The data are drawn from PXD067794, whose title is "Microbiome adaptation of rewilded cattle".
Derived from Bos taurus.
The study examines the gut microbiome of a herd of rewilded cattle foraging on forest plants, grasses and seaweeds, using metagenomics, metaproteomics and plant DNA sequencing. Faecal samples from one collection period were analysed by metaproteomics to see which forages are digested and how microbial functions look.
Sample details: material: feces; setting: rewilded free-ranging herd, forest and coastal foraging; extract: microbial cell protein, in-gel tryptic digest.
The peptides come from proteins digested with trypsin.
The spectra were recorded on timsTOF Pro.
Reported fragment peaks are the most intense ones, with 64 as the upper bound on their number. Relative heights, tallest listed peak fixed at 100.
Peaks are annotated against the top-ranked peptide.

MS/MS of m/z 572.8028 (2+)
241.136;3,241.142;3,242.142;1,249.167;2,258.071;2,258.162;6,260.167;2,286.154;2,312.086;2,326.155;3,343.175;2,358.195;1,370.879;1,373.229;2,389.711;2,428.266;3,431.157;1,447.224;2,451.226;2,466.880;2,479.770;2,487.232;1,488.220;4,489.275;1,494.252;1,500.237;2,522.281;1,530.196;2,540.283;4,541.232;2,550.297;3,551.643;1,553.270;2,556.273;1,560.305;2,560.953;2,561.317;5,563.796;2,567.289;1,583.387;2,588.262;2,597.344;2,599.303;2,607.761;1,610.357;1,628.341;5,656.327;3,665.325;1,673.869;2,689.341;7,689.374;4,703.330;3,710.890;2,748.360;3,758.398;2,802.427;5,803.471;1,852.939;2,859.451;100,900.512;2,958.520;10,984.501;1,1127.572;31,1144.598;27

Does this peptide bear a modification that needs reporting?
Modifications to report: none.

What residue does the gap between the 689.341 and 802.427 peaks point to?
Here the gap is 113.086, a match for leucine or isoleucine (L/I) with its residue mass of 113.084.

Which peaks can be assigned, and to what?
859.451	y8+
1144.598	p+
958.520	y9+
689.341	y6+
258.162	a2+
802.427	y7+
479.770	y9++
286.154	b2+
563.796	p-H2O++
560.305	y5+
343.175	b3+
567.289	b5-H2O+

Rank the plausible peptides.
WVGLEENLGK
Confidence: near certain